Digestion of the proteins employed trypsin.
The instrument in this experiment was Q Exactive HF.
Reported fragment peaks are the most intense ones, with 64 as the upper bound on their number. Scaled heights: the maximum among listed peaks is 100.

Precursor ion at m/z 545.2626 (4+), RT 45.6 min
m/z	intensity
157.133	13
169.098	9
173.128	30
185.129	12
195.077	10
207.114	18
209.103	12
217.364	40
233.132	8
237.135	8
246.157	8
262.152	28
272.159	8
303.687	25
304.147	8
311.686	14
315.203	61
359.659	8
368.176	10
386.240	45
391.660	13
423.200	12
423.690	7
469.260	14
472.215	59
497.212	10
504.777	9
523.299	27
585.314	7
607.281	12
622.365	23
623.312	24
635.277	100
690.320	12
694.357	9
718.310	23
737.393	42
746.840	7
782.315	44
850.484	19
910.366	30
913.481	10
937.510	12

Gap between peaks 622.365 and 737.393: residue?
Between the peaks lies a gap of 115.028, matching aspartate (D), for which the residue mass is 115.027.

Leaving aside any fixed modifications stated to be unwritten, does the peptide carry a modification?
Yes, the following: oxidation on M6 and oxidation on M8.

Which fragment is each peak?
y3: 315.203
y4: 386.240
y5: 523.299
y5(2+): 262.152
y6: 622.365
y6(2+): 311.686
y7: 737.393
y8: 850.484
y9: 937.510
y9(2+): 469.260
y10(2+): 504.777
b4: 472.215
b5: 635.277
b6: 782.315
b6(2+): 391.660
b7: 910.366
a5: 607.281
int LA-28: 157.133
int AP: 169.098
int LA: 185.129
int HA: 209.103
int VH: 237.135
int LAS: 272.159
int DVHA: 423.200

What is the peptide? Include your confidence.
ARDEYM(+15.99)QM(+15.99)LASIDVHAPAK 99%

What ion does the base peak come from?
The peak at m/z 635.277 is the ion b5, which here means the first 5 residues (ARDEY), charge 1+.

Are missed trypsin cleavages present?
The chain stayed uncut after R2, which makes 1.

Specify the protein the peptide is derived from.
Endopeptidase (IGS65_006990, A0AAX1K123), residues 577 to 595; the same sequence is also encoded elsewhere (other genes: 1).